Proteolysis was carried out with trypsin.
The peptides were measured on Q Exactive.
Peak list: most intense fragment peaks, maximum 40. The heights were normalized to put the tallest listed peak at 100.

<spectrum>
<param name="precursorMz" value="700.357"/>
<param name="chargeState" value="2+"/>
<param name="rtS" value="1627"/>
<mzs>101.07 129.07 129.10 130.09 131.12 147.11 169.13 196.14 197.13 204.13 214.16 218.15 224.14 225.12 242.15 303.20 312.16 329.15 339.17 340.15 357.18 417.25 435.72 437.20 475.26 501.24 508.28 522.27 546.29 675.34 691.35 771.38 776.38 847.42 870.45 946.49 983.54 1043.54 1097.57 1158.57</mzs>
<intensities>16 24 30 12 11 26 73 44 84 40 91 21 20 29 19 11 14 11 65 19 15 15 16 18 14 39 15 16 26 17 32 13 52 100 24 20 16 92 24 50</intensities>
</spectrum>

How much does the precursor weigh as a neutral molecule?
It comes to 1398.699 Da, via (m/z − 1.00728) × 2.

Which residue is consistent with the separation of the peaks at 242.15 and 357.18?
A difference of 115.03 is observed; it matches aspartate (D), residue mass 115.03.

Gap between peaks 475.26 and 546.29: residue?
Gap 71.03: alanine (A), residue mass 71.04.

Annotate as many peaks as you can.
101.07,a1
129.10,y1-H2O
130.09,y1-NH3
147.11,y1
169.13,internal PV-CO
197.13,internal PV
214.16,a2
218.15,y2
224.14,b2-H2O
225.12,b2-NH3
242.15,b2
312.16,internal DPV
329.15,internal EAQ
339.17,b3-H2O
357.18,b3
437.20,b4-NH3
475.26,y4
522.27,y10(2+)
546.29,y5
675.34,y6
691.35,p-H2O(2+)
776.38,y7
847.42,y8
946.49,y9
1043.54,y10
1158.57,y11

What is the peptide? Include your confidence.
QIDPVATEAQEAK
Confidence in the match: secure
Probably mixed in: TRQDGVNVINVGK/2 at m/z 700.39, with y2 204.13, y3 303.20, y4 417.25, b4 501.24, b7 771.38, b8 870.45, b9 983.54, b10 1097.57